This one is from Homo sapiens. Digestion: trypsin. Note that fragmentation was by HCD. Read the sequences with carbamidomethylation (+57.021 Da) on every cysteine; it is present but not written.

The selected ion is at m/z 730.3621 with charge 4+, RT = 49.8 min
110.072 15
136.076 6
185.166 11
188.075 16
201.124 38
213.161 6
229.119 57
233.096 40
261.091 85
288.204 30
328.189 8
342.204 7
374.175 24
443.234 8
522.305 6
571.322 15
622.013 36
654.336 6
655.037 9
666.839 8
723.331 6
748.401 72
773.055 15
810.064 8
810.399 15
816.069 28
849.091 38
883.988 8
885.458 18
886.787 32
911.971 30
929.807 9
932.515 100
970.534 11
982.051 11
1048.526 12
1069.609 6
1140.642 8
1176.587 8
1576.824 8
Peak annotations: 522.305 y4 | 748.401 y6 +PE | 885.458 y7 +H | 443.234 y7++ | 1048.526 y8 +Y | 1176.587 y9 +Q | 666.839 y11++ +GV | 911.971 y15++ | 773.055 y19+++ | 816.069 y20+++ +E | 849.091 y21+++ +V | 886.787 y22+++ +I | 929.807 y23+++ +E | 261.091 b2 +ME | 374.175 b3 +I | 233.096 a2 | 185.166 int. IV-CO | 201.124 int. LS | 213.161 int. IV | 229.119 int. VE | 342.204 int. EIV | 110.072 imm(H) | 136.076 imm(Y)
Ranked matches: {"MEIVELEDHPFFVGVQYHPEFLSR": "very strong"}
Modified residues: none; Calculated mass: 2917.4109 Da; Precursor mass error: +2.9 ppm; Explained intensity: 66%; Bonds covered: 12 of 23; From protein: CTP synthase 1 (CTPS1, P17812); Location: 509-532; Precursor neutral mass: 2917.419 Da; Order not shown by the fragments: L6-H9, P10-V13, G14-V15, P19-E20, F21-R24